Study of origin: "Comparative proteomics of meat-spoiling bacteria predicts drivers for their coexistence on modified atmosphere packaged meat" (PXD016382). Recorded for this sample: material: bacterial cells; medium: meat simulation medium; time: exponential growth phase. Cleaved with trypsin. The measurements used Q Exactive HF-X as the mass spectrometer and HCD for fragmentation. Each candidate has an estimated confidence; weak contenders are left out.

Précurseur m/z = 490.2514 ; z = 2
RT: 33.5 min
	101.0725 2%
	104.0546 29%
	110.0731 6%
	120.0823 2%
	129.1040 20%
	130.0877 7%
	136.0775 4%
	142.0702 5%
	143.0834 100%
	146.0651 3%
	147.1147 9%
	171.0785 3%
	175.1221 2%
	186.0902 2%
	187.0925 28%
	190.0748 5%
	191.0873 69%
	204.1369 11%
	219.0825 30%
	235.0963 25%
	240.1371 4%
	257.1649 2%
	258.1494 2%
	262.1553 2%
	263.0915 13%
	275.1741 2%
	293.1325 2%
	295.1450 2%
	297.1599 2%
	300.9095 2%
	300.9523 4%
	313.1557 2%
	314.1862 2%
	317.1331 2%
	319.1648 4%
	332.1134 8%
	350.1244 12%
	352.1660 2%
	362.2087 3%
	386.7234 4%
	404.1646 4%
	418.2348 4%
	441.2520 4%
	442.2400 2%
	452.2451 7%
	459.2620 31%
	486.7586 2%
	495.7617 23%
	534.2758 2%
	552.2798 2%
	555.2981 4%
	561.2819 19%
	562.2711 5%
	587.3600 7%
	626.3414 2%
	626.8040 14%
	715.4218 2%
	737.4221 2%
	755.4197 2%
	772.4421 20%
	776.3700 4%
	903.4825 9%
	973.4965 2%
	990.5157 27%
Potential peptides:
  [-17.0265]-QEALHVDGK [0.90]
Mods: cyclisation to pyroglutamate on the N-terminus | Elemental formula: C42H66N12O15 | Calculated monoisotopic mass: 978.4771 Da | Error: +11.4 ppm | Explained intensity: 12% | Cleavages seen: 5 of 8 | Stretches of unproven order: Q1-L4
Labelled peaks: 129.10 is y1-H2O; 204.14 is y2; 147.11 is y1; 130.09 is y1-NH3; 110.07 is H immonium; 562.27 is b5; 418.23 is y4; 776.37 is b7; 555.30 is y5; 319.16 is y3; 101.07 is Q immonium; 534.28 is a5
Probable co-eluting peptide: SMMMSMGQKPSQK (3+, m/z 490.90): 219.08 is b2; 275.17 is y2; 350.12 is b3; 362.21 is y3; 459.26 is y4; 587.36 is y5; 715.42 is y6; 772.44 is y7; 903.48 is y8; 990.52 is y9